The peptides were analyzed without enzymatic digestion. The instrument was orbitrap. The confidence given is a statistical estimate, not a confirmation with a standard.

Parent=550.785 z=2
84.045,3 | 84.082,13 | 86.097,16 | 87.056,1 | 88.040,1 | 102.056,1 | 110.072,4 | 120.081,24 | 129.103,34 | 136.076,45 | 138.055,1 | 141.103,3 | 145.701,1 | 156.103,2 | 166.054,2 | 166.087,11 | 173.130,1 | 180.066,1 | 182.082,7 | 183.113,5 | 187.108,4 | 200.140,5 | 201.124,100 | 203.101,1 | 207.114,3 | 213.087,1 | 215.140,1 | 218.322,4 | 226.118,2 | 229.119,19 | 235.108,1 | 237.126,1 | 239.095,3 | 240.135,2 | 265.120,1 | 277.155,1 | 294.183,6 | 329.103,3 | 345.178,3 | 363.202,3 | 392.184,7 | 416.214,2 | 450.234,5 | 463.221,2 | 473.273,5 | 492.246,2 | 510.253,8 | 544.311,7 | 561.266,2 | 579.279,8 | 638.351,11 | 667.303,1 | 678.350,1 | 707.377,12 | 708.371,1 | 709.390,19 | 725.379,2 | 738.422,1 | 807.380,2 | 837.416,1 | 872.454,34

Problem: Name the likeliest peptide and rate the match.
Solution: DIYAKSEKF (very high)

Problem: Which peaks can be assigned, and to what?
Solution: 166.087 (y1), 294.183 (y2), 510.253 (y4), 638.351 (y5), 709.390 (y6), 872.454 (y7), 229.119 (b2), 392.184 (b3), 463.221 (b4), 678.350 (b6), 807.380 (b7), 277.155 (y2-NH3), 492.246 (y4-H2O), 88.040 (a1), 201.124 (a2), 200.140 (int AK), 207.114 (int YA-CO), 235.108 (int YA), 345.178 (int KSE), 363.202 (int YAK), 416.214 (int AKSE), 450.234 (int YAKS), 473.273 (int KSEK), 84.045 (immonium E-H2O), 84.082 (immonium K-NH3), 86.097 (immonium L/I), 102.056 (immonium E), 120.081 (immonium F), 136.076 (immonium Y)

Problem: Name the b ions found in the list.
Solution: b2, b3, b4, b6 and b7.

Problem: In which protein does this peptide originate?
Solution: Protein RRP5 homolog (PDCD11, Q14690), residues 1699 to 1707.

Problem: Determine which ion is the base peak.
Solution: Peak at m/z 201.124, assigned a2: the first 2 residues (DI), charge 1+, minus CO.

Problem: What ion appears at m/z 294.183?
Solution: You are looking at y2 at m/z 294.183, which corresponds to the last 2 residues (KF), charge 1+.